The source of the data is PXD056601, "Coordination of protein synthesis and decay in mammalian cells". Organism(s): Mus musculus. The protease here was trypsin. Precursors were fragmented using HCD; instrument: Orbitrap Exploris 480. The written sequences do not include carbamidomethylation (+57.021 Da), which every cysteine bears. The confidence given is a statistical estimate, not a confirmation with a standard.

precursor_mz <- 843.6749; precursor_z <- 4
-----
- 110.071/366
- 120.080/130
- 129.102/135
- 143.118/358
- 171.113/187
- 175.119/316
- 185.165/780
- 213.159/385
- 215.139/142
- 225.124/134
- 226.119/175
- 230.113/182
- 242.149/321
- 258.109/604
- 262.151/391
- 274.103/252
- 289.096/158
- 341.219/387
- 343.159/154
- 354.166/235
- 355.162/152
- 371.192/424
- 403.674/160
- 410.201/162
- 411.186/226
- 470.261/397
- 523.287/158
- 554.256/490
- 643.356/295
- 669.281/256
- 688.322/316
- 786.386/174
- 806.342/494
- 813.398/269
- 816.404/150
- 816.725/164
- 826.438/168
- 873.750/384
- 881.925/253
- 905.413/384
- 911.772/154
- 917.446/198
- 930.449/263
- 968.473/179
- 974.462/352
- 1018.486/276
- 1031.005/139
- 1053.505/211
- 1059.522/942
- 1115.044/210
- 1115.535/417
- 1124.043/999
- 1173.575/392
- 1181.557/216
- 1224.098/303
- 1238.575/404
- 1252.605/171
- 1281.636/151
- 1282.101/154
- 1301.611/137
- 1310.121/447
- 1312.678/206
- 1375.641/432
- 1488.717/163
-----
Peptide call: VLQELGLGDTVEGLNAHHIHGYIVHDYESR
ID confidence: secure
Chemical formula: C149H227N43O47 | Monoisotopic mass: 3370.6695 Da | Error: +0.3 ppm | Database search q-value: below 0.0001 | Organism: Mus musculus | Residues the ladder does not order: V1-L2, G6-L7, G8-D9, Y27-E28
Matched peaks:
* 175.119 = y1
* 262.151 = y2
* 554.256 = y4
* 669.281 = y5
* 806.342 = y6
* 403.674 = y6(2+)
* 905.413 = y7
* 1018.486 = y8
* 1181.557 = y9
* 1238.575 = y10
* 1375.641 = y11
* 688.322 = y11(2+)
* 1488.717 = y12
* 813.398 = y13(2+)
* 881.925 = y14(2+)
* 917.446 = y15(2+)
* 974.462 = y16(2+)
* 1031.005 = y17(2+)
* 1059.522 = y18(2+)
* 1124.043 = y19(2+)
* 1173.575 = y20(2+)
* 1224.098 = y21(2+)
* 816.404 = y21(3+)
* 1310.121 = y23(2+)
* 873.750 = y23(3+)
* 930.449 = y25(3+)
* 213.159 = b2
* 341.219 = b3
* 470.261 = b4
* 1115.044 = y19-H2O(2+)
* 1115.535 = y19-NH3(2+)
* 1301.611 = y23-NH3(2+)
* 185.165 = a2
* 143.118 = int. LG-CO
* 171.113 = int. LG
* 230.113 = int. QE-CO
* 242.149 = int. LQ
* 258.109 = int. QE
* 274.103 = int. GDT
* 343.159 = int. GLGD
* 371.192 = int. LQE
* 110.071 = H immonium